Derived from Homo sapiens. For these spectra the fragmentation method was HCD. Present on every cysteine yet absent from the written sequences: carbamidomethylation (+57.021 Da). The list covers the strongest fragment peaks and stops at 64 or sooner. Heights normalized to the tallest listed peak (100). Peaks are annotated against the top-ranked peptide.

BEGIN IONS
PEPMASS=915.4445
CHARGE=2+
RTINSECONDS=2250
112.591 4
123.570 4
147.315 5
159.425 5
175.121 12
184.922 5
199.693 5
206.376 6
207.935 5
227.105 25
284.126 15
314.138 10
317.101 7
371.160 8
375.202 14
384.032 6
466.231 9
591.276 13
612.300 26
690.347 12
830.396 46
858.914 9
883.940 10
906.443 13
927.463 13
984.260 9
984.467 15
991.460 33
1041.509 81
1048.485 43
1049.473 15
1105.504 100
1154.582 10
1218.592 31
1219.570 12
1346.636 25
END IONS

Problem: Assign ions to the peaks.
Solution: 175.121 (y1), 227.105 (internal-PE), 284.126 (internal-GPE), 314.138 (internal-PES), 371.160 (internal-GPES), 375.202 (y3), 466.231 (b5-H2O), 591.276 (y5), 612.300 (b6), 690.347 (y6), 830.396 (y16++), 858.914 (y17++), 906.443 (parent-H2O++), 927.463 (y9-CH4SO), 991.460 (y9), 1041.509 (y11-CH4SO), 1048.485 (y10), 1105.504 (y11), 1154.582 (y12-CH4SO), 1218.592 (y12), 1346.636 (y13)

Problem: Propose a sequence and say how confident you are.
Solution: LGPESQLGGPGM(ox)VTDAER
Confidence: secure